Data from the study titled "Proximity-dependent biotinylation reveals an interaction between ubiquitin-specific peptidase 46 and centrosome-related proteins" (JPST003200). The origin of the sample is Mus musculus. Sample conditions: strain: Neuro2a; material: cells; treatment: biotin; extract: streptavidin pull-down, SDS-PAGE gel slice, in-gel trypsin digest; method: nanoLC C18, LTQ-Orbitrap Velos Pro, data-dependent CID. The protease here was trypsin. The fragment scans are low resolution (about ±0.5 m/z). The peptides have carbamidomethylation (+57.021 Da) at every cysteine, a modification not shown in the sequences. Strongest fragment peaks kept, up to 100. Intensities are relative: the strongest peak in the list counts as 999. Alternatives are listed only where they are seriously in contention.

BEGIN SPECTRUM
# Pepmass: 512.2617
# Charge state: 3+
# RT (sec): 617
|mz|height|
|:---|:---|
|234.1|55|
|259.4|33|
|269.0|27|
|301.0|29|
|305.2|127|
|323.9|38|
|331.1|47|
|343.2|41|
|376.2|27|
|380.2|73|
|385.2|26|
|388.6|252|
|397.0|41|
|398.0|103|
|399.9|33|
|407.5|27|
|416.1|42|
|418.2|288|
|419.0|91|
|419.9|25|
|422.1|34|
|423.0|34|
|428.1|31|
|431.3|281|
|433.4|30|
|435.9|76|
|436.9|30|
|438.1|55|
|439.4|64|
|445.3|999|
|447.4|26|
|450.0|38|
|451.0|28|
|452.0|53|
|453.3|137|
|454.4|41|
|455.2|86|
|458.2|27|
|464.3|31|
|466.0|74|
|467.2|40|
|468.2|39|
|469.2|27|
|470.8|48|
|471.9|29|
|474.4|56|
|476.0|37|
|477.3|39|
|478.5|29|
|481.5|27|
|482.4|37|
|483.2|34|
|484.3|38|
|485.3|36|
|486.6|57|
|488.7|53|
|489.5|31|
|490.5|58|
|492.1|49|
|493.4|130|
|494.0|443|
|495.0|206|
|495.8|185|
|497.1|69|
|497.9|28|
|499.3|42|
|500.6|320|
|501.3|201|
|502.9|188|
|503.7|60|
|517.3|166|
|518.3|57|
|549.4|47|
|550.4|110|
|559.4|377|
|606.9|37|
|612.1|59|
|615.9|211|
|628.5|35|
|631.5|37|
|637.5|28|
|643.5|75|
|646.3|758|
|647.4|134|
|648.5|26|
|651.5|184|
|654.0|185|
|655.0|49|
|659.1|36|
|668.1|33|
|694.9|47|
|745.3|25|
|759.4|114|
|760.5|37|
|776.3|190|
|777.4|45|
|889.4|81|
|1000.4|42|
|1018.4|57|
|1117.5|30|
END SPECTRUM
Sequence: ARICCDLEVLASK
Estimated confidence: 99%
Modified residues: only the fixed ones
Molecular formula: C63H111N19O21S2
Monoisotopic mass: 1533.7643 Da
Mass error: -0.7 ppm
Explained intensity: 52%
Cleavages seen: 7 of 12
Protein's organism: Mus musculus
Ion assignments: 234.1 (y2), 305.2 (y3), 418.2 (y4), 517.3 (y5), 646.3 (y6), 759.4 (y7), 501.3 (b4), 776.3 (b6), 388.6 (b6++), 889.4 (b7), 445.3 (b7++), 1018.4 (b8), 1117.5 (b9), 559.4 (b9++), 615.9 (b10++), 651.5 (b11++), 499.3 (y5-H2O), 500.6 (b8-H2O++), 550.4 (b9-H2O++), 419.0 (y4 13C), 518.3 (y5 13C), 647.4 (y6 13C), 760.5 (y7 13C), 777.4 (b6 13C)